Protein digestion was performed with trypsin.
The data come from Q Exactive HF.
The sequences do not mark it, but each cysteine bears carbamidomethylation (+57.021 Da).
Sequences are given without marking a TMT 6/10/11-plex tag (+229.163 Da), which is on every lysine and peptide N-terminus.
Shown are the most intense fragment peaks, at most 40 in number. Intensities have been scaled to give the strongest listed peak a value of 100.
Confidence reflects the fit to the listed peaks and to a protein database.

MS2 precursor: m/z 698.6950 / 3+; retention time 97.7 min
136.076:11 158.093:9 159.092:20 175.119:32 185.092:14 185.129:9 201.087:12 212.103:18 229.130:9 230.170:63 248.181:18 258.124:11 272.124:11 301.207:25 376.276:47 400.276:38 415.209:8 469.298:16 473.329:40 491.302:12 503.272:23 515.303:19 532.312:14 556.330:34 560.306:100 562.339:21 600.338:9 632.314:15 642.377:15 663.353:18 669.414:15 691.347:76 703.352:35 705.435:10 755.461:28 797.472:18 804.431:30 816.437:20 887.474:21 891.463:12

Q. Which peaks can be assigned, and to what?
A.
mz,ion
175.119,y1
503.272,y4
632.314,y5
703.352,y6
816.437,y7
887.474,y8
301.207,b1
400.276,b2
560.306,b3
691.347,b4
804.431,b5
891.463,b6
158.093,y1-NH3
229.130,y2-NH3
415.209,y3-NH3
532.312,a3
663.353,a4
185.129,internal AI
201.087,internal AE
258.124,internal AW
272.124,internal AEA
159.092,immonium W
230.170,intact tag

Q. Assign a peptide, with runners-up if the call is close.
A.
* AVCMLSNTTAIAEAWAR | 99%

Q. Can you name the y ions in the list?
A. y1, y4, y5, y6, y7 and y8.